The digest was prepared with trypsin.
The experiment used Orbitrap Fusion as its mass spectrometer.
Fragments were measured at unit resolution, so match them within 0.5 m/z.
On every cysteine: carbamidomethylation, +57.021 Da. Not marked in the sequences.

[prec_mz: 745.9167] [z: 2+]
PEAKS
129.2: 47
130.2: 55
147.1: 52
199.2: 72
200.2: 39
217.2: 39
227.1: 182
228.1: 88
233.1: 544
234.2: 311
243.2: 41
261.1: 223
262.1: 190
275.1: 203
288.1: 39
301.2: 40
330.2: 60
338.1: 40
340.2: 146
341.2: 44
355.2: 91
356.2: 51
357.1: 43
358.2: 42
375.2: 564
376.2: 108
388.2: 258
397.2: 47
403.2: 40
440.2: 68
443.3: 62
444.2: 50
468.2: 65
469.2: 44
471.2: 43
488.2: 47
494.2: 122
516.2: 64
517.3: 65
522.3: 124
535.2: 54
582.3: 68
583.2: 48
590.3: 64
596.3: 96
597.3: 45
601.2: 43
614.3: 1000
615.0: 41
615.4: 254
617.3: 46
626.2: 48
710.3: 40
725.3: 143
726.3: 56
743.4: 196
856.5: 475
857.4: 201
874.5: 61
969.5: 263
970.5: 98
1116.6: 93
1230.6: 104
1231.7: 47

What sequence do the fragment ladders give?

A neutral mass of 1489.819 Da follows from the precursor at m/z 745.9167 with charge 2+.

y series, reading in from the C-terminus, initial value water plus a proton (19.018):
y1 147.1: +128.1 = K/Q
y(n) 275.1: +128.0 = perhaps K/Q, or A + G (order unknown)
y(n) 388.2: +113.1 = L/I
y(n) 517.3: +129.1 = E
y(n) 614.3: +97.0 = P
y(n) 743.4: +129.1 = E
y(n) 856.5: +113.1 = L/I
y(n) 969.5: +113.0 = L/I
y(n) 1116.6: +147.1 = F
y(n) 1230.6: +114.0 = N
Beyond the last y ion, up to the whole peptide (MH+): 260.2 = perhaps E + M, or F + L/I, or L/I + M(+15.99), or P + Y (order unknown)

Starting from a proton (1.007), the b series reads from the N-terminus:
b2 261.1: +260.1 = perhaps E + M, or F + L/I, or L/I + M(+15.99), or P + Y (order unknown)
b3 375.2: +114.1 = N
b4 522.3: +147.1 = F

Partial sequence: [gap 260.1]NFLLEPEL[gap 128.0](K/Q). Any L could be I.

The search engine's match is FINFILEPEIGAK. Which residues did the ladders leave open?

- FI: calculated 260.152, observed 260.1
- GA: calculated 128.059, observed 128.0
Whole peptide: calculated 1489.818 Da, measured 1489.819.

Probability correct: 0.99
Peak assignments: 147.1 y1, 233.1 a2, 243.2 b2-18, 261.1 b2, 275.1 y3, 375.2 b3, 376.2 b3 13C, 388.2 y4, 494.2 a4, 517.3 y5, 522.3 b4, 596.3 y6-18, 614.3 y6, 617.3 b5-18, 725.3 y7-18, 743.4 y7, 856.5 y8, 857.4 y8 13C, 969.5 y9, 970.5 y9 13C, 1116.6 y10, 1230.6 y11, 1231.7 y11 13C